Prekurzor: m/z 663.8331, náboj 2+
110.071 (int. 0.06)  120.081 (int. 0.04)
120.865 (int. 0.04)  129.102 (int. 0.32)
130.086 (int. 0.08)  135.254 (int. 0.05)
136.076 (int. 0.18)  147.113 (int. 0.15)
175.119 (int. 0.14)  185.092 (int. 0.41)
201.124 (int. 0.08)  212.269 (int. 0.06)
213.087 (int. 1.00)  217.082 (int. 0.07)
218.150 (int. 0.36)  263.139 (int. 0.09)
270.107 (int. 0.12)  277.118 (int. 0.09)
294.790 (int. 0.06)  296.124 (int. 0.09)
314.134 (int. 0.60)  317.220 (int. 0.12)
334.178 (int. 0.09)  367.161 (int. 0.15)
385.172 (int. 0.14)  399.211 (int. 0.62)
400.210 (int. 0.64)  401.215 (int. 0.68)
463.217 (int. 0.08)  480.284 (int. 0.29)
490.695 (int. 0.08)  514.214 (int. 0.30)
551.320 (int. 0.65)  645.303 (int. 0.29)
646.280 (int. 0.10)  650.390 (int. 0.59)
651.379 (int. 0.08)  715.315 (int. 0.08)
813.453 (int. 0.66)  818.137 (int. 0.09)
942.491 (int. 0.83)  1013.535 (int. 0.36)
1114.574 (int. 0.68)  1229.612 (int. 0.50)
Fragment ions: 147.11 y1, 218.15 y2, 317.22 y3, 480.28 y4, 551.32 y5, 650.39 y6, 813.45 y7, 942.49 y8, 1013.54 y9, 1114.57 y10, 1229.61 y11, 213.09 b2, 314.13 b3, 385.17 b4, 514.21 b5, 129.10 y1-H2O, 130.09 y1-NH3, 201.12 y2-NH3, 296.12 b3-H2O, 367.16 b4-H2O, 185.09 a2, 217.08 int(DT), 263.14 int(YV), 334.18 int(YVA), 463.22 int(AEYV), 136.08 Imm-Y
Putative peptide: PDTAEYVAYVAK (confident, 99%)
PTMs: none; Elemental formula: C61H91N13O20; Theoretical neutral mass: 1325.6503 Da; Taxon: Homo sapiens; Observed mass: 1325.652 Da; Order taken from the database: none

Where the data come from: The sample was prepared from Homo sapiens. Fragmentation = HCD.